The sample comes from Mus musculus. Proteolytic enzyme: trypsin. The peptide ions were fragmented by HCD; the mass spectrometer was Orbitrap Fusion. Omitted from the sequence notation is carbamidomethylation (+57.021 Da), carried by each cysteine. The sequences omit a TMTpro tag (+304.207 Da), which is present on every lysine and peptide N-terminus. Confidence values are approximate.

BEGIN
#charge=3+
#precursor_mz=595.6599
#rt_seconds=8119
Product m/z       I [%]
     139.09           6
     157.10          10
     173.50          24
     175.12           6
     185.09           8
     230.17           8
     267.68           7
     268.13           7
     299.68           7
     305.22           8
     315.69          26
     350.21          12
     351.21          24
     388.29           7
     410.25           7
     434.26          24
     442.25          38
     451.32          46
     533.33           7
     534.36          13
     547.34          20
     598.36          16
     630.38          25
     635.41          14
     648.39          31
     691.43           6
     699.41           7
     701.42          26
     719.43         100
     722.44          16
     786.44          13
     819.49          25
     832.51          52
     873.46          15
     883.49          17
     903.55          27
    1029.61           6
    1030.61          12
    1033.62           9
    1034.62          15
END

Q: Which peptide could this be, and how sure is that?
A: EIDM(ox)GSLNPGK - very likely, 95%

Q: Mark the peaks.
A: 451.32 is y1; 434.26 is b1; 547.34 is b2; 305.22 is cleaved tag
Further peaks fit a co-eluting peptide: EITALAPSTM(ox)K (3+, m/z 596.01): 598.36 is y2; 648.39 is b3; 699.41 is y3; 719.43 is b4; 786.44 is y4; 832.51 is b5; 883.49 is y5; 903.55 is b6